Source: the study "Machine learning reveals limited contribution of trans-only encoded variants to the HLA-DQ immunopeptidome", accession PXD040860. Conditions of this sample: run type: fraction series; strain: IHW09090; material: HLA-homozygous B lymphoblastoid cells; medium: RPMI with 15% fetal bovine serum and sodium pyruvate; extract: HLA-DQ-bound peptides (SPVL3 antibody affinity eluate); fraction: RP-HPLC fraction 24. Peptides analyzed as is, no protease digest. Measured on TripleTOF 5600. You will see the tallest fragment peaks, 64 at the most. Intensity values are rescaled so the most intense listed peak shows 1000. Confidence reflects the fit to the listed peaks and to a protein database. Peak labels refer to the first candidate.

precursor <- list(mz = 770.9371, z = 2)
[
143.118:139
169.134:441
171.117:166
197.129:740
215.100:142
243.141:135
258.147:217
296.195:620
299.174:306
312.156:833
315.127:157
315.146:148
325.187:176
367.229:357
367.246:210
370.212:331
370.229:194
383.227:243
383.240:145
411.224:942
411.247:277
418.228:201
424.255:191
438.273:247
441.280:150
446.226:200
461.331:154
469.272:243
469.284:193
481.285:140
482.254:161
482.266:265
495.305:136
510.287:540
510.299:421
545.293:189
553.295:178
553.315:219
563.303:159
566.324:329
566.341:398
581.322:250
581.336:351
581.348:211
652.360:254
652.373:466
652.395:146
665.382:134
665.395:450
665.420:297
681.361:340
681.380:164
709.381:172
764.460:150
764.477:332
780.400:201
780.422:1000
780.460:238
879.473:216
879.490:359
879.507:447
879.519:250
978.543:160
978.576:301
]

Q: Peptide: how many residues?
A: It contains 17 residues.

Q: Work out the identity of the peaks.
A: b2 215.100 | internal-PVV 296.195 | b3 312.156 | a4 383.227 | b4 411.224 | internal-PVVAA 438.273 | b5 510.287 | y6-H2O 545.293 | y6 563.303 | b6 581.336 | b7 652.360 | b8 709.381 | b9 780.422 | b10 879.490 | b11 978.576

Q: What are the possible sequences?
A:
  VDPVVAAGAVVTSSGIV (99%)

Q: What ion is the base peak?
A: m/z: 780.422 | Ion: b9 | Description: the first 9 residues (VDPVVAAGA), charge 1+

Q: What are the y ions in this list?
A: y6.

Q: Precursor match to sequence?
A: Calculation gives m/z 770.9327, hence an error of +5.7 ppm.

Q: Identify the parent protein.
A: Sialidase-1 (NEU1, Q99519), residues 314 to 330.